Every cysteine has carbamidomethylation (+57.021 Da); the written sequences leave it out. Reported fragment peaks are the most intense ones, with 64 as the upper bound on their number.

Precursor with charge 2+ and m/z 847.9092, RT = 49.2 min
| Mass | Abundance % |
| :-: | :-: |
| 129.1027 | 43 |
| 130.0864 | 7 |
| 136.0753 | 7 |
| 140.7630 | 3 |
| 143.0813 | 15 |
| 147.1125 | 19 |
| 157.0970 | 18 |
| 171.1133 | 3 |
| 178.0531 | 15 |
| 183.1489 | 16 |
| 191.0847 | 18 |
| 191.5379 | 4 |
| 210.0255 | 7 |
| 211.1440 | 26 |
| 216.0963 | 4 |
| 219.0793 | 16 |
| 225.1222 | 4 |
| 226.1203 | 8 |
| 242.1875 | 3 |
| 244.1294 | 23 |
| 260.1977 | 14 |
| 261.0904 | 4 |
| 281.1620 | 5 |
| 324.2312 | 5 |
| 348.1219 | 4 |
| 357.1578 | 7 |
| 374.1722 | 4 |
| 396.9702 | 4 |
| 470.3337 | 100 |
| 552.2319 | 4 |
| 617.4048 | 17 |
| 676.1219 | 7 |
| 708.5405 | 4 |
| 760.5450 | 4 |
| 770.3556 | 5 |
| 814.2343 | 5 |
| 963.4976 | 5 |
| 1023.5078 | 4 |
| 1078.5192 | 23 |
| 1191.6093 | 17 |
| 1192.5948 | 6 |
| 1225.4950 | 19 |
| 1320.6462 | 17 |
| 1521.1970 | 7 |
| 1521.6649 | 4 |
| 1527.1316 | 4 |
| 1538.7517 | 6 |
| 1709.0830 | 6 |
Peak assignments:
ion	m/z
y1	147.11
y2	260.20
y4	470.33
y5	617.40
y8	963.50
y9	1078.52
y10	1191.61
y11	1320.65
b2	157.10
b3	244.13
b11	1225.50
y1-NH3	130.09
y2-H2O	242.19
b3-H2O	226.12
b4-H2O	357.16
a2	129.10
int PL-CO	183.15
int SM-CO	191.08
int PL	211.14
int SM	219.08
int ME	261.09
int PLL	324.23
int SME	348.12
int MEL	374.17
Best match: GVSMELDDCAFPLLK - 0.99
Modified residues: only the fixed ones
Chemical formula: C74H119N17O24S2
Calculated monoisotopic mass: 1693.8055 Da
Bond coverage: 10 of 14
Organism: Dictyostelium discoideum
Measured neutral mass: 1693.804 Da

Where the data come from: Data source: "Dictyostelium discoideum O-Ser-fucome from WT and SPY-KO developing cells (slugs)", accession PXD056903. organism=Dictyostelium discoideum. Anti-FOS antibody bead immunoprecipitation from CHAPS lysate, elution with methylfucoside in urea, reduction, alkylation, LysC/trypsin digestion, C18 cleanup; nanoLC 75 min gradient, Q Exactive Plus, stepped HCD, top 20. Sample conditions: strain: AX3; genotype: wild type; treatment: immunoprecipitation with anti-O-Ser-fucose antibody; extract: anti-FOS immunoprecipitate. Protease: trypsin. MS2 spectra: HCD, acquired on Q Exactive Plus.